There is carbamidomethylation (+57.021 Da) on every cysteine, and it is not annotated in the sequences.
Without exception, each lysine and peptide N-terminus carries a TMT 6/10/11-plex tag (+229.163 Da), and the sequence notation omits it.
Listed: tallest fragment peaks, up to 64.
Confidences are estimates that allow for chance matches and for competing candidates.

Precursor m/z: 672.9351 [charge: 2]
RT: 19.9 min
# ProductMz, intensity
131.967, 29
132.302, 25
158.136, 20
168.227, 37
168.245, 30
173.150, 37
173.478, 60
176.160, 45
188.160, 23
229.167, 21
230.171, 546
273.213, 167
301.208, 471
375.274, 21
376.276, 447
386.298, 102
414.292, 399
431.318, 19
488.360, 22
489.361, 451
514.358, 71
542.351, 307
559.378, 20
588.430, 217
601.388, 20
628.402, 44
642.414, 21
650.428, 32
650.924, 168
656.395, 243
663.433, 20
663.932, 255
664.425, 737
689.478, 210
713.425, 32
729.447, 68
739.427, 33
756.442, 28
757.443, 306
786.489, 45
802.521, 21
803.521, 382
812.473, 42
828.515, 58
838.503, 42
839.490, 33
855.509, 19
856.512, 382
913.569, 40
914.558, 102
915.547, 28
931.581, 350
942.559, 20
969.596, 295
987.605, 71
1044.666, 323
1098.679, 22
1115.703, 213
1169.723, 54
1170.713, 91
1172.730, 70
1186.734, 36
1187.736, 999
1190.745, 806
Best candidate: ALQNTVLK
Match probability: 0.99
Modifications: only the fixed ones | Chemical formula: C55[13C]8H111N13[15N]2O16 | Share of listed intensity explained: 69% | Bond coverage: 7 of 7 | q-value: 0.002 | Protein's organism: Chlamydomonas reinhardtii
What each peak is: intact tag 230.171 | a1 273.213 | b1 301.208 | y1 376.276 | a2 386.298 | b2 414.292 | y2 489.361 | a3 514.358 | b3 542.351 | y3 588.430 | a4 628.402 | b4 656.395 | prec-H2O++ 663.932 | prec-NH3++ 664.425 | y4 689.478 | a5 729.447 | b5-H2O 739.427 | b5 757.443 | y5-NH3 786.489 | y5 803.521 | a6 828.515 | b6-H2O 838.503 | b6-NH3 839.490 | b6 856.512 | y6-H2O 913.569 | y6-NH3 914.558 | y6 931.581 | b7 969.596 | y7 1044.666

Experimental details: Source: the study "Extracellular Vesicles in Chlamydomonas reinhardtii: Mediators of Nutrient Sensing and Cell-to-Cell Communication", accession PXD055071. The sample was obtained from Chlamydomonas reinhardtii. Sample conditions: material: extracellular vesicles from culture medium. Peptides were produced with trypsin as the protease. Instrument and fragmentation method: Orbitrap Fusion, HCD.